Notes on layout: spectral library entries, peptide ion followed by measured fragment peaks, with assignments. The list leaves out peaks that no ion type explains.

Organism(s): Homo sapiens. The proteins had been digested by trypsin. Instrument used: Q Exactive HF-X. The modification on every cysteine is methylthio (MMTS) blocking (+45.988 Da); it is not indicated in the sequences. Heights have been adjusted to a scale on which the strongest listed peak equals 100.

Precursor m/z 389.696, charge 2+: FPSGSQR
101.07|8 "imm Q"
112.09|8 "imm R-NH3"
117.07|3 "int(SG-CO)"
120.08|100 "imm F"
145.06|6 "int(SG)"
157.10|15 "int(PS-CO)"
158.09|14 "y1-NH3+"
175.12|44 "y1+"
185.09|5 "int(PS)"
198.09|4 "int(SQ-H2O)"
215.12|3 "y4-H2O++"
216.10|8 "int(SQ)"
217.13|5 "a2+"
245.13|3 "b2+"
286.15|8 "y2-NH3+"
303.18|3 "y2+"
373.18|4 "y3-NH3+"
430.21|2 "y4-NH3+"
447.23|22 "y4+"
516.25|7 "y5-H2O+"
517.24|5 "y5-NH3+"
534.26|82 "y5+"
631.32|10 "y6+"
Match confidence: 95%

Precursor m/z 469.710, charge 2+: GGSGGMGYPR
104.05|17 "imm M"
112.09|13 "imm R-NH3"
115.05|13 "b2+"
136.07|31 "imm Y"
157.11|9 "y1-H2O+"
158.09|14 "y1-NH3+"
175.12|47 "y1+"
184.07|28 "b3-H2O+"
202.08|21 "b3+"
255.14|59 "y2-NH3+"
272.17|37 "y2+"
298.11|8 "b5-H2O+"
435.23|11 "y3+"
492.26|100 "y4+"
623.29|28 "y5+"
680.32|36 "y6+"
737.34|44 "y7+"
Match confidence: 99%

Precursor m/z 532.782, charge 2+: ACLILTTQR
221.04|45 "b2+"
334.12|43 "b3+"
505.27|42 "y4+"
618.36|100 "y5+"
731.44|44 "y6+"
Match confidence: 99%

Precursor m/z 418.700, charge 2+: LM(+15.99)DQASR
101.07|8 "imm Q"
112.09|22 "imm R-NH3"
158.09|30 "y1-NH3+"
175.12|79 "y1+"
197.13|29 "b2-CH4SO+"
245.12|16 "y2-NH3+"
262.15|29 "y2+"
315.13|11 "int(DQA)"
316.16|11 "y3-NH3+"
333.19|35 "y3+"
443.24|18 "y4-H2O+"
444.22|31 "y4-NH3+"
461.25|100 "y4+"
576.28|69 "y5+"
659.31|73 "y6-CH4SO+"
723.31|11 "y6+"
Match confidence: 99%

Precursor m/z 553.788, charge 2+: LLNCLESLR
199.18|66 "a2+"
227.18|24 "b2+"
504.28|32 "y4+"
617.35|28 "y5+"
766.35|38 "y6+"
880.40|100 "y7+"
Match confidence: 99%